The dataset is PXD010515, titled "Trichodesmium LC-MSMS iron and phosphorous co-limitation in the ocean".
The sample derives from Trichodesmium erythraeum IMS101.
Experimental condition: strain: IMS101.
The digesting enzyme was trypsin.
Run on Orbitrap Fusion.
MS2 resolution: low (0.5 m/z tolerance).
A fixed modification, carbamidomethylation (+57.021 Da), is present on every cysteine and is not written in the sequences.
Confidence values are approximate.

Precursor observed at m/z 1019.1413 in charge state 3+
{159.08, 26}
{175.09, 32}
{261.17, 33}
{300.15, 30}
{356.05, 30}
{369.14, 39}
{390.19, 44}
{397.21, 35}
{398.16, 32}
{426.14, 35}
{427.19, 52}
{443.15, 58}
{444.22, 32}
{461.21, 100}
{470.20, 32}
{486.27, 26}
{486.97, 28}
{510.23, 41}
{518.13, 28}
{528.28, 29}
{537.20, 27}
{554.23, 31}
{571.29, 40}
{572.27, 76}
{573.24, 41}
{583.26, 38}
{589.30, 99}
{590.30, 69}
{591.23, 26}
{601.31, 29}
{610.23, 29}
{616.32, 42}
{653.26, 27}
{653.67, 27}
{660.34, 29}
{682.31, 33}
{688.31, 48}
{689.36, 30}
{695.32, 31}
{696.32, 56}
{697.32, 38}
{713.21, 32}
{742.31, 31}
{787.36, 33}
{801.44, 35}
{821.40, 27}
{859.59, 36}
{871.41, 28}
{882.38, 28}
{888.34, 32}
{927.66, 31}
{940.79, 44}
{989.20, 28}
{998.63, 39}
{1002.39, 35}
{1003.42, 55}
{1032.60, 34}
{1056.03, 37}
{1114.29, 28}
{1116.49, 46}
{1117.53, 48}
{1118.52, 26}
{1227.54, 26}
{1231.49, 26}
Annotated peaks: 390.19: y3 +NEK; 461.21: y4 +A; 589.30: y5 +Q; 688.31: y6 +V; 801.44: y7 +L; 888.34: y8 +S; 1002.39: y9 +N; 1116.49: y10 +N; 300.15: b3 +EIG; 1227.54: y11-NH3; 695.32: b6-H2O; 882.38: b7-NH3; 871.41: y8-NH3 or a7; 159.08: immonium W
Putative peptide: EIGINWWESDPYFSSQNNSLVQANEK
Certainty: fairly confident
Modifications: none | Chemical formula: C136H195N35O46 | Calculated mass: 3054.3995 Da | Mass error: +0.8 ppm | Share of listed intensity explained: 25% | Cleavages seen: 9 of 25 | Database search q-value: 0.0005 | Species: Trichodesmium erythraeum | Measured neutral mass: 3054.402 Da